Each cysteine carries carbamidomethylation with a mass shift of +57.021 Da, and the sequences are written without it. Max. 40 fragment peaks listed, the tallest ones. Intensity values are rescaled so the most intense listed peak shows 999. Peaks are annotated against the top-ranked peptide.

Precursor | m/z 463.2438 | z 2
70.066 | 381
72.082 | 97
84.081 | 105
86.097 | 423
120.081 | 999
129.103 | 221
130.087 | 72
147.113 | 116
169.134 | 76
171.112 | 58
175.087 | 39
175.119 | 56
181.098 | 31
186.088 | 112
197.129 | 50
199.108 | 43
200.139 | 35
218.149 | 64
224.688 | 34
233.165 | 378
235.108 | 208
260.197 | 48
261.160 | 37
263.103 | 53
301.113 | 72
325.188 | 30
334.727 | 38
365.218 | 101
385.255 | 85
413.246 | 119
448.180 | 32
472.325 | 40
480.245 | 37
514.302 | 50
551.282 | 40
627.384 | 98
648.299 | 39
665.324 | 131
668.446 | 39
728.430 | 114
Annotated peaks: 147.113 [y1], 218.149 [y2], 365.218 [y3], 480.245 [y4], 551.282 [y5], 665.324 [y6], 261.160 [b2], 129.103 [y1-H2O], 130.087 [y1-NH3], 200.139 [y2-H2O], 648.299 [y6-NH3], 233.165 [a2], 186.088 [internal NA], 235.108 [internal DF-CO], 263.103 [internal DF], 301.113 [internal NAD], 448.180 [internal NADF], 84.081 [K-NH3 immonium], 86.097 [L/I immonium], 120.081 [F immonium]
Top hit: FLNADFAK, high
Modifications: none | Chemical formula: C44H64N10O12 | Theoretical neutral mass: 924.4705 Da | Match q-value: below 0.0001 | Protein: ABC transporter substrate-binding protein (OGH68_22465, A0ABY6IB75) | Protein positions: 262-269 | Taxon: Streptomyces peucetius

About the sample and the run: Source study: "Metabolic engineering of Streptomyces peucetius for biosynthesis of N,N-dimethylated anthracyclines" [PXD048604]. Organism: Streptomyces peucetius subsp. caesius. The proteins had been digested by trypsin. Recorded with HCD fragmentation (instrument: Q Exactive HF).